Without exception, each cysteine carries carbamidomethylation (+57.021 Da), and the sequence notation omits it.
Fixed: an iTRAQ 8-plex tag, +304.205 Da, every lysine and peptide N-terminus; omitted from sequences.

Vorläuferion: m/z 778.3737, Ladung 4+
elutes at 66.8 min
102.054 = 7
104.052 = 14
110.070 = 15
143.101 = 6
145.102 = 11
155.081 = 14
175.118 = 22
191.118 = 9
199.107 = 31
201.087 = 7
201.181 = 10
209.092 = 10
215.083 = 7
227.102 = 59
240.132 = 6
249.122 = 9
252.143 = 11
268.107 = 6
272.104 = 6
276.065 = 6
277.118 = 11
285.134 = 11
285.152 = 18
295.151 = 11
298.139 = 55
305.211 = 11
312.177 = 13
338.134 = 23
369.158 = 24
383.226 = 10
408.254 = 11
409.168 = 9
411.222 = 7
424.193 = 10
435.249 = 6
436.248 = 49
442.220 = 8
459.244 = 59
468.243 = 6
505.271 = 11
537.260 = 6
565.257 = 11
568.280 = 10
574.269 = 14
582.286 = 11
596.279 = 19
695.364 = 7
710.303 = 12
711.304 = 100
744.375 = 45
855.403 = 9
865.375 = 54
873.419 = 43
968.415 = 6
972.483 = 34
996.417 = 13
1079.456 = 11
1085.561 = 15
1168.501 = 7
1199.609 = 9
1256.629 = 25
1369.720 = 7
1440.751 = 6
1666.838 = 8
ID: MCDPGMTAFEPEALGNLVEGLDFHR (0.99)
Mods: only the fixed ones
Chemical formula: C128[13C]7H208N35[15N]O42S3
Monoisotopic mass: 3109.4614 Da
Precursor error: +1.4 ppm
Matched intensity: 81%
Species: Rattus norvegicus
Residues the ladder does not order: P4-G5, T7-A8, F9-E10, P11-E12, G20-L21
Assigned peaks:
| m/z | ion |
|---|---|
| 711.30 | b3 |
| 459.24 | y3 |
| 227.10 | int. EP |
| 298.14 | int. PEA |
| 865.38 | b5 |
| 436.25 | b1 |
| 744.38 | y6 |
| 873.42 | y7 |
| 972.48 | y8 |
| 199.11 | int. EP-CO |
| 1256.63 | y11 |
| 175.12 | y1 |
| 596.28 | b2 |
| 285.15 | int. LGN |
| 1085.56 | y9 |
| 110.07 | imm(H) |
| 104.05 | imm(M) |
| 155.08 | int. PG |
| 574.27 | y4 |
| 996.42 | b6 |
| 312.18 | y2 |
| 582.29 | int. PEALGN |
| 1079.46 | b7-H2O |
| 305.21 | whole tag |
| 285.13 | int. FH |
| 408.25 | a1 |
| 277.12 | int. FE |
| 295.15 | y2-NH3 |
| 568.28 | a2 |
| 209.09 | int. EP-H2O |
| 249.12 | int. FE-CO |
| 855.40 | y7-H2O |
| 1199.61 | y10 |
| 1666.84 | y15 |
| 442.22 | y3-NH3 |
| 411.22 | int. PEAL |
| 102.05 | imm(E) |
| 201.09 | int. EA |
| 1369.72 | y12 |
| 1168.50 | b8 |
| 1440.75 | y13 |
| 468.24 | int. PEALG |
| 276.07 | int. CD |

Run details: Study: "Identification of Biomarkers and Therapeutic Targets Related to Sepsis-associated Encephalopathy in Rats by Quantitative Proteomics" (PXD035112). In terms of species, the sample is from Rattus norvegicus. Sample conditions: strain: Sprague-Dawley; material: whole brain tissue; time: 24 h after surgery; mixed groups: cecal ligation and puncture sepsis and sham surgery. The digesting enzyme was trypsin. Acquisition was done on TripleTOF 5600.